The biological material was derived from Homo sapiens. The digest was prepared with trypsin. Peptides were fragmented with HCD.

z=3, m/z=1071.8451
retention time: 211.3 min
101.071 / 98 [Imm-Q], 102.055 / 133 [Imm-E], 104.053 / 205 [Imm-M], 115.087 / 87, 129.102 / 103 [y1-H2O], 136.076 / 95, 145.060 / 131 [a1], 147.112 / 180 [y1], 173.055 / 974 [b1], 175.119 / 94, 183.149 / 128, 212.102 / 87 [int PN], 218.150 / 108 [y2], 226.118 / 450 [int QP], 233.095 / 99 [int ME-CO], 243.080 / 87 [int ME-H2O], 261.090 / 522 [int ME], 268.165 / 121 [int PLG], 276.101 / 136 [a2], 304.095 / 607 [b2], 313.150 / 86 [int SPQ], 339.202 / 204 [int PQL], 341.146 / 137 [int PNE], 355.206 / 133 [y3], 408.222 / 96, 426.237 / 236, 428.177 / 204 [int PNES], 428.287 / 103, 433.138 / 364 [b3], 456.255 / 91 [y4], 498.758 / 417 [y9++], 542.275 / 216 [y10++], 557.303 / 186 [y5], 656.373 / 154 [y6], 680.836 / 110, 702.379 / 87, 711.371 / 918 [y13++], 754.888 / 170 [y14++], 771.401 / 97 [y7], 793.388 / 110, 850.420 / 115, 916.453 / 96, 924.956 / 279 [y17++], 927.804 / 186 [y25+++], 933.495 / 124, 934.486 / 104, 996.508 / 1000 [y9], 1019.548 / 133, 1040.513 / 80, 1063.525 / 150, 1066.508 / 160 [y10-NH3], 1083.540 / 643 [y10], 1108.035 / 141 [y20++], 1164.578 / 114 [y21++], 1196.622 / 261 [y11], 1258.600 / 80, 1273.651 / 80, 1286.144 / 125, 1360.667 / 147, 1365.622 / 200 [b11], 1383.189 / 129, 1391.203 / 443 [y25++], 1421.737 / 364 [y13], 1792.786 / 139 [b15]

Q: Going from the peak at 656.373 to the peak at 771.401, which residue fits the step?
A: Gap 115.028: aspartate (D), residue mass 115.027.

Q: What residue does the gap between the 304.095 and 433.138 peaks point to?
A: Delta = 129.043; match: glutamate (E) (residue mass 129.043).

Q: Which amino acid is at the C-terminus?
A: Lysine, K.

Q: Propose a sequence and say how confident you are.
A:
* [Carbamyl]-EMEPLGWIHTQPNESPQLSPQDVTTHAK (99%)